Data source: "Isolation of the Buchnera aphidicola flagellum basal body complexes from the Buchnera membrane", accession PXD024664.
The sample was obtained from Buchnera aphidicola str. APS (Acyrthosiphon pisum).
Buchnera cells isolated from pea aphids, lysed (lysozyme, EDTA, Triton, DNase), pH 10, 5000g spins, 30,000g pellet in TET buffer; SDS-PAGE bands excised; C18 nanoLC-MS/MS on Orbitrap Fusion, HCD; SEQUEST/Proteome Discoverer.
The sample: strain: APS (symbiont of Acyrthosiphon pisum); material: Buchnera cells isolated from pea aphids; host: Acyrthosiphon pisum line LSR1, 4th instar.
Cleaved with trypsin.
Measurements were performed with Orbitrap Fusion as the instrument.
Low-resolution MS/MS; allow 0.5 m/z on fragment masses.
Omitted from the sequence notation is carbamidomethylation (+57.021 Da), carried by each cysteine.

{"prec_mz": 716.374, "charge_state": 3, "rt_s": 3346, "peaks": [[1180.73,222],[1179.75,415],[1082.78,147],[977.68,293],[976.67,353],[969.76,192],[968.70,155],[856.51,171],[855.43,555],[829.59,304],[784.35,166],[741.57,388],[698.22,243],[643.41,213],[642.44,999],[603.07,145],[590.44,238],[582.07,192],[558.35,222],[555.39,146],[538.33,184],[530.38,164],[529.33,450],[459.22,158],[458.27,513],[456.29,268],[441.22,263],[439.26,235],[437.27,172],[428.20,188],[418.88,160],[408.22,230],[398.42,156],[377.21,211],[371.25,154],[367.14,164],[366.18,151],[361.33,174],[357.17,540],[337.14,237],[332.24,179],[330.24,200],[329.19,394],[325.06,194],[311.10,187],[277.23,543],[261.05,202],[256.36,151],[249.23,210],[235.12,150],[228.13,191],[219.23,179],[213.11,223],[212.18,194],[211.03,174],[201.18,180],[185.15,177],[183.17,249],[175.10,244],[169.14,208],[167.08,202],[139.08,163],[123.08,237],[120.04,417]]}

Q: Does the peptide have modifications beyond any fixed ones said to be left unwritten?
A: Nope.

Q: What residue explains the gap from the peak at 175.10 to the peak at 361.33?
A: With a residue mass of 186.08, tryptophan (W) matches the gap of 186.23.

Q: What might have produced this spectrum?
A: FEMAYAALAPNLNVIAPWR (99%)

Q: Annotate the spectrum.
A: imm. F 120.04 | y1 175.10 | a2 249.23 | b2 277.23 | y2 361.33 | y6²⁺ 371.25 | b3 408.22 | y3 458.27 | y3 isotope 459.22 | y4 529.33 | y4 isotope 530.38 | y10²⁺ or b11²⁺ 590.44 | y5 642.44 | y5 isotope 643.41 | y6 741.57 | b7 784.35 | y7 855.43 | y7 isotope 856.51 | y8 968.70 | y9 1082.78 | y10 1179.75 | y10 isotope 1180.73

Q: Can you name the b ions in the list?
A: b2, b3 and b7.

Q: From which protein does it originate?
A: Argininosuccinate synthase (argG, P57158), residues 132 to 150.

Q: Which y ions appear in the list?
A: y1, y2, y3, y4, y5, y6, y7, y8, y9 and y10.

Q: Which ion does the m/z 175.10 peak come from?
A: Peak m/z 175.10 -> y1: the last residue (R), charge 1+.